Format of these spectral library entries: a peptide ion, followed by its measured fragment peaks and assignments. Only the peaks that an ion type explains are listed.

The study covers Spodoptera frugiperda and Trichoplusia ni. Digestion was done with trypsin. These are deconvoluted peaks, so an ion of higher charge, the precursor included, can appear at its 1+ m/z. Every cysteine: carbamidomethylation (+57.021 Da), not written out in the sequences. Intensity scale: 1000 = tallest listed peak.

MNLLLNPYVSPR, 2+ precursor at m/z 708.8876
175.120 49 "y1+", 228.133 57 "int. NL", 229.063 48 "b2-NH3+", 246.090 674 "b2+", 359.169 408 "b3+", 472.260 74 "b4+", 718.391 834 "y6+", 832.430 1000 "y7+",
945.515 958 "y8+", 1058.608 525 "y9+", 1171.683 102 "y10+"
How sure: 0.99

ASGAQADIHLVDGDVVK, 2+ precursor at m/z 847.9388
129.103 280 "y1-H2O+", 147.112 414 "y1+", 198.088 433 "b3-H2O+", 246.183 749 "y2+", 259.140 342 "a4+", 287.135 360 "b4+", 415.196 280 "b5+", 517.299 351 "y5+",
601.263 292 "b7+", 632.325 323 "y6+", 731.393 424 "y7+", 964.497 488 "b10+", 981.532 1000 "y9+", 1094.617 278 "y10+", 1280.661 339 "y12+", 1350.636 361 "b14+"
How sure: 0.99

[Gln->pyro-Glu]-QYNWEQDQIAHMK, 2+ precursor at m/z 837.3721
129.102 41 "y1-H2O+", 130.086 45 "y1-NH3+", 136.075 49 "immonium Y", 147.113 106 "y1+", 159.092 1000 "immonium W", 209.104 118 "int. AH", 244.093 56 "int. QD", 247.109 214 "a2+",
269.107 208 "int. HM", 273.135 168 "int. NW-CO", 275.103 144 "b2+", 278.153 331 "y2+", 301.130 68 "int. NW", 316.130 127 "int. WE", 322.189 51 "int. IAH", 340.144 115 "int. AHM",
372.151 90 "int. QDQ", 389.146 684 "b3+", 415.212 674 "y3+", 486.249 671 "y4+", 547.230 744 "a4+", 558.198 287 "b4-NH3+", 575.225 392 "b4+", 599.333 236 "y5+",
687.245 183 "b5-NH3+", 704.267 48 "b5+", 710.370 206 "y6-NH3+", 727.395 240 "y6+", 842.420 216 "y7+", 953.453 270 "y8-NH3+", 970.481 233 "y8+"
How sure: 0.99